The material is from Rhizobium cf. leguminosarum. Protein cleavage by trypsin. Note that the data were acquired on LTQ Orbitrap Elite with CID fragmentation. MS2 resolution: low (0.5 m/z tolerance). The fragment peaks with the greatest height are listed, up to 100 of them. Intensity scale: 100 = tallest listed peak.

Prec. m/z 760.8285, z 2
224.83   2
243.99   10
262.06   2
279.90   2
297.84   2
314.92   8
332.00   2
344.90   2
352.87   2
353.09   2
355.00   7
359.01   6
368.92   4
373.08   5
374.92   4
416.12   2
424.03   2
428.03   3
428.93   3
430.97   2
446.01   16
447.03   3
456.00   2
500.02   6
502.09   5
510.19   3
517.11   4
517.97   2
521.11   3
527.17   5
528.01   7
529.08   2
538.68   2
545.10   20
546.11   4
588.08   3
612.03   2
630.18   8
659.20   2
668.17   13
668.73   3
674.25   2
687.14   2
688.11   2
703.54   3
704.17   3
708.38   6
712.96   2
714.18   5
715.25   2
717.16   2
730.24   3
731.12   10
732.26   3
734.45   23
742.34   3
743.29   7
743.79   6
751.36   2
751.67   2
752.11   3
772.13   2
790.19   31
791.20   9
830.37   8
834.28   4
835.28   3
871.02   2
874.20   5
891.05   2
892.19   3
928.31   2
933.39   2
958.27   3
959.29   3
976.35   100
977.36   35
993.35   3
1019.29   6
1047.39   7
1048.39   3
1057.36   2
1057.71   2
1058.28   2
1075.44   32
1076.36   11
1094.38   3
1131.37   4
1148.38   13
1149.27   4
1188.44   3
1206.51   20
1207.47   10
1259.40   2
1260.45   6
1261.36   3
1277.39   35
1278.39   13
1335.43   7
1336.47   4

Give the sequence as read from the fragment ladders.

Precursor neutral mass is 1519.642 Da (m/z 760.8285, charge state 2+).

The y series goes from the C-terminus, and its starting value is water plus a proton (19.018):
y2 243.99: +224.97 = a gap that may be K/Q + P (this step gives no order)
y3 373.08: +129.09 = E
y4 502.09: +129.01 = E
y5 630.18: +128.09 = K/Q
y6 790.19: +160.01 = C(+57.02)
y7 976.35: +186.16 = W
y8 1075.44: +99.09 = V
y9 1206.51: +131.07 = M
y10 1335.43: +128.92 = E
The whole peptide (MH+) lies 185.22 above the last y ion, matching a gap that may be A + N, or G + K/Q (this step gives no order)

b ladder as read from the N-terminus, with a proton (1.007) as the base:
b? 314.92: +313.91 = a gap that may be K/Q + W (this step gives no order)
b? 446.01: +131.09 = M
b? 545.10: +99.09 = V
b? 731.12: +186.02 = W
b? 1019.29: +288.17 = a gap that may be C(+57.02) + K/Q (this step gives no order)
b? 1148.38: +129.09 = E
b? 1277.39: +129.01 = E
Gap from the last b ion to MH+ - H2O: 225.25 = a gap that may be K/Q + P (this step gives no order)

That gives [185.22 Da]EMVWC(+57.02)(K/Q)EE[224.97 Da]; these steps do not settle the rest.

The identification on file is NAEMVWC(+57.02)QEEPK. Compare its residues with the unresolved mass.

NA accounts for the 185.22 gap (calc. 185.080).
PK accounts for the 224.97 gap (calc. 225.148).
The peptide's calculated mass is 1519.644 Da.

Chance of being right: 99%
Ion assignments: y2 at 243.99; y3 at 373.08; y4 at 502.09; y5 at 630.18; y6 at 790.19; y7 at 976.35; y8 at 1075.44; y9 at 1206.51; y10 at 1335.43; y10(2+) at 668.17; b3 at 314.92; b4 at 446.01; b5 at 545.10; b6 at 731.12; b8 at 1019.29; b9 at 1148.38; b10 at 1277.39; y3-H2O at 355.00; y7-H2O at 958.27; y7-NH3 at 959.29; y8-NH3 at 1058.28; y9-H2O at 1188.44; b3-NH3 at 297.84; b4-H2O at 428.03; b5-H2O at 527.17; b5-NH3 at 528.01; b6-NH3 at 714.18; b7-NH3 at 874.20; b9-NH3 at 1131.37; b10-H2O at 1259.40; b10-NH3 at 1260.45; a5 at 517.11; b4 iso1 at 447.03; b5-NH3 iso1 at 529.08; b5 iso1 at 546.11; b6-NH3 iso1 at 715.25; b6 iso1 at 732.26; y6 iso1 at 791.20; y7 iso1 at 977.36; y8 iso1 at 1076.36; b9 iso1 at 1149.27; y9 iso1 at 1207.47; b10-NH3 iso1 at 1261.36; b10 iso1 at 1278.39; y10 iso1 at 1336.47